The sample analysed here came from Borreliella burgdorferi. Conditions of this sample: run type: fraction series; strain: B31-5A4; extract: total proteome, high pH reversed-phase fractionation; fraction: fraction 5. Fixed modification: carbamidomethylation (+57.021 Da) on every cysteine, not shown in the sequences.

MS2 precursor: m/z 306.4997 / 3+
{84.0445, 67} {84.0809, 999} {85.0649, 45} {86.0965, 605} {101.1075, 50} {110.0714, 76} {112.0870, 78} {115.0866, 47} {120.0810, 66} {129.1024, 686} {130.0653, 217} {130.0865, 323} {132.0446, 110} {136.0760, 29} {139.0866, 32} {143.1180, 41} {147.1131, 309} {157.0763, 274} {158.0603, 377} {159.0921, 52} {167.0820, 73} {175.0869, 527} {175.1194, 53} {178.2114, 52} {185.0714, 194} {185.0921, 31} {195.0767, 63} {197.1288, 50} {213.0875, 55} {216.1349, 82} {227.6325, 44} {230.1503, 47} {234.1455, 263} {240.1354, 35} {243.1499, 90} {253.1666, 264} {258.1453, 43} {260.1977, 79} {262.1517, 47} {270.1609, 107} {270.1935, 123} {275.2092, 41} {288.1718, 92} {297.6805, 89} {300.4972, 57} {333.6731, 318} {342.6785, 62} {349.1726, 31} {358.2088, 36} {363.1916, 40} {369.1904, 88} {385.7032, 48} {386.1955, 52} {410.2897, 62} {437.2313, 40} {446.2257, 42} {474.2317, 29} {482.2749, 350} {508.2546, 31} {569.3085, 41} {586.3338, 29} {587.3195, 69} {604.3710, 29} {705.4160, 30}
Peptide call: W(ox)LRPDSK
Probability correct: 0.99
Mods: oxidation on W1
Calculated monoisotopic mass: 916.4767 Da
Precursor mass error: +0.7 ppm
Matched intensity: 54%
Observed mass: 916.477 Da
Labelled peaks: {"K-NH3 immonium": 84.0809, "y1-H2O": 129.1024, "L/I immonium": 86.0965, "internal LRPD": 482.2749, "y1-NH3": 130.0865, "b5-H2O^2": 333.6731, "y1": 147.1131, "y2": 234.1455, "a2": 288.1718, "internal RPD": 369.1904, "y2-H2O": 216.1349, "R-NH3 immonium": 112.0870, "b5^2": 342.6785, "prec-H2O^3": 300.4972, "W immonium": 159.0921, "b6^2": 386.1955, "K immonium": 101.1075, "b3-H2O^2": 227.6325, "y4": 446.2257, "y6^2": 358.2088, "y3": 349.1726}